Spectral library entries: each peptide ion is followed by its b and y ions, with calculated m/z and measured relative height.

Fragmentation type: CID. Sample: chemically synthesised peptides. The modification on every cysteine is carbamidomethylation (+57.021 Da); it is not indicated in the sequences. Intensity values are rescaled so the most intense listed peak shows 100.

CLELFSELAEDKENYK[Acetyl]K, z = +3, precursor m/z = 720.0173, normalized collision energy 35
[
274.122 13 = b2
317.218 1 = y2
403.165 22 = b3
426.235 4 = y6^2+
480.282 2 = y3
483.748 3 = y7^2+
516.249 6 = b4
548.269 3 = y8^2+
583.788 6 = y9^2+
594.325 3 = y4
640.330 9 = y10^2+
663.317 6 = b5
704.851 12 = y11^2+
723.367 1 = y5
748.367 25 = y12^2+
750.349 4 = b6
821.902 94 = y13^2+
851.462 3 = y6
878.444 87 = y14^2+
879.392 18 = b7
921.417 5 = b15^2+
942.965 100 = y15^2+
966.489 3 = y7
992.476 2 = b8
999.507 10 = y16^2+
1006.469 3 = b16^2+
1063.513 1 = b9
1095.532 2 = y8
1166.569 1 = y9
]

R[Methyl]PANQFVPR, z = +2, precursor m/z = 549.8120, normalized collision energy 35
[
175.119 9 = y1
227.132 3 = b4^2+
259.658 2 = y4^2+
268.177 6 = b2
272.172 25 = y2
291.161 3 = b5^2+
339.214 2 = b3
364.696 8 = b6^2+
371.240 8 = y3
380.709 1 = y6^2+
414.230 5 = b7^2+
416.227 1 = y7^2+
453.257 6 = b4
462.756 3 = b8^2+
464.754 48 = y8^2+
518.309 36 = y4
581.315 15 = b5
646.367 8 = y5
728.384 22 = b6
760.410 12 = y6
827.452 100 = b7
831.447 15 = y7
924.505 12 = b8
928.500 49 = y8
]

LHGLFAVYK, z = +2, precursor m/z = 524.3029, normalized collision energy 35
[
251.150 44 = b2
308.172 4 = b3
310.176 5 = y2
409.245 1 = y3
421.256 4 = b4
467.761 63 = y8^2+
480.282 2 = y4
568.324 2 = b5
627.350 5 = y5
738.430 7 = b7
740.434 5 = y6
797.456 100 = y7
901.493 5 = b8
]